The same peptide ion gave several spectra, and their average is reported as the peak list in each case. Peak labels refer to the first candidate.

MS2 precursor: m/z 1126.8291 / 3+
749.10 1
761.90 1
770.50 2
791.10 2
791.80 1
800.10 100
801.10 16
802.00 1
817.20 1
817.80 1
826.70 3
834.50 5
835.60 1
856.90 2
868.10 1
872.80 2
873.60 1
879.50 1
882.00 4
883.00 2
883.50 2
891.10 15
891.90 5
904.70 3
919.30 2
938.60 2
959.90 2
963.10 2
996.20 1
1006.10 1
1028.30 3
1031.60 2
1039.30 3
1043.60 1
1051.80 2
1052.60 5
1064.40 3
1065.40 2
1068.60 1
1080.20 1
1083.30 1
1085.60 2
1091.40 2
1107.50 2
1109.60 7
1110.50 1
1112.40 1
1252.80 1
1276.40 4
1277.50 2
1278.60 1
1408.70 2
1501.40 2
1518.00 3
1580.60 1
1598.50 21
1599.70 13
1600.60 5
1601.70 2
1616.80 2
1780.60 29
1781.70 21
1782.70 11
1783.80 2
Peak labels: 800.10 (y15++) | 834.50 (b15++) | 882.00 (b16-H2O++) | 891.10 (b16++) | 1051.80 (b19++) | 1064.40 (y10) | 1065.40 (y10 M+1) | 1276.40 (y12) | 1277.50 (y12 M+1) | 1598.50 (y15) | 1599.70 (y15 M+1) | 1616.80 (b30++) | 1780.60 (b16) | 1781.70 (b16 M+1)
Suggested sequence: LQGEHSQNGEEEEAEIPPQPDGEESISDAEK
Estimated confidence: fairly high
Runners-up: none
PTMs: none
Intensity explained: 65%
Cleavages seen: 5 of 30
From protein: RILP-like protein 1 (Rilpl1, D3ZUQ0)
Residues whose order the peaks leave open: L1-E15, P17-Q19, P20-D21, G22-E30

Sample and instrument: The sample comes from Rattus norvegicus. These are CID spectra. Fragment tolerance: 0.5 m/z.